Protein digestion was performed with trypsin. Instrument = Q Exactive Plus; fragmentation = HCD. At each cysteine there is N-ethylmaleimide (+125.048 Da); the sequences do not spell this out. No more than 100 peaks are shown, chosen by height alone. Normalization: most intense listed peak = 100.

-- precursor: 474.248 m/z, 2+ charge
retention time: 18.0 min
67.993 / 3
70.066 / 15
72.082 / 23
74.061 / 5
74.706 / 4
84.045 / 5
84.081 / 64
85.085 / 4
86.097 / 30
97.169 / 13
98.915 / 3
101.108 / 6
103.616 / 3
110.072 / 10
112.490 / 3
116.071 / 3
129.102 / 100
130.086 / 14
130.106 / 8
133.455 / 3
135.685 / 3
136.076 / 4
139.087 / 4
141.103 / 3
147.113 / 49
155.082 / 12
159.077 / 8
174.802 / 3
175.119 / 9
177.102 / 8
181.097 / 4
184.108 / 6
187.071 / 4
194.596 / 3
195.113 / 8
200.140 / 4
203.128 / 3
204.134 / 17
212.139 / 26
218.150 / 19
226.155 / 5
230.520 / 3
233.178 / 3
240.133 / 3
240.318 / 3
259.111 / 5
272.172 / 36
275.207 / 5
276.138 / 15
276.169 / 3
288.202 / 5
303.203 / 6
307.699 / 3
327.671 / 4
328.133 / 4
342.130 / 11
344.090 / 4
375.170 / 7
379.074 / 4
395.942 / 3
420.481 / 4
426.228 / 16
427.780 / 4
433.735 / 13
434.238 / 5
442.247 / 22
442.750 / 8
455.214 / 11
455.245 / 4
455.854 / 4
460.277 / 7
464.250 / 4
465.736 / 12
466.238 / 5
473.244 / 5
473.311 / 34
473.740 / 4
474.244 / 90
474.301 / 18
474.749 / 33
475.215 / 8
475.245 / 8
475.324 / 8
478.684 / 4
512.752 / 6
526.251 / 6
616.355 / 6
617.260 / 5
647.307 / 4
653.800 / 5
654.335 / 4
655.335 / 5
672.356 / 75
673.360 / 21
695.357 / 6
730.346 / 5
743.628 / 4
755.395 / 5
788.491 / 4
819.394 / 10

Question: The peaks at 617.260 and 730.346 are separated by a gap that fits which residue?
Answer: Here the gap is 113.086, a match for leucine or isoleucine (L/I) with its residue mass of 113.084.

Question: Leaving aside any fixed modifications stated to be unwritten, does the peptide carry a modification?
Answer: Yes. Modification list: oxidation on M2.

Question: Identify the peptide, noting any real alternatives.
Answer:
1. KM[Oxidation]PDEIAK | 0.99

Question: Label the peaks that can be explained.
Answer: 147.113 (y1), 218.150 (y2), 460.277 (y4), 672.356 (y6), 819.394 (y7), 276.138 (b2), 617.260 (b5), 730.346 (b6), 129.102 (y1-H2O), 130.086 (y1-NH3), 200.140 (y2-H2O), 655.335 (y6-NH3), 755.395 (y7-CH4SO), 212.139 (b2-CH4SO), 259.111 (b2-NH3), 101.108 (a1), 442.247 (prec-CH4SO++), 465.736 (prec-NH3++), 474.244 (prec++), 342.130 (internal-PDE), 455.214 (internal-PDEI), 526.251 (internal-PDEIA), 70.066 (imm P), 84.045 (imm E-H2O), 84.081 (imm K-NH3), 86.097 (imm L/I), 85.085 (imm K-NH3 13C), 130.106 (y1-H2O 13C), 442.750 (prec-CH4SO++ 13C), 466.238 (prec-NH3++ 13C), 474.749 (prec++ 13C), 673.360 (y6 13C)

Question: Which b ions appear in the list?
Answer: b2, b5 and b6.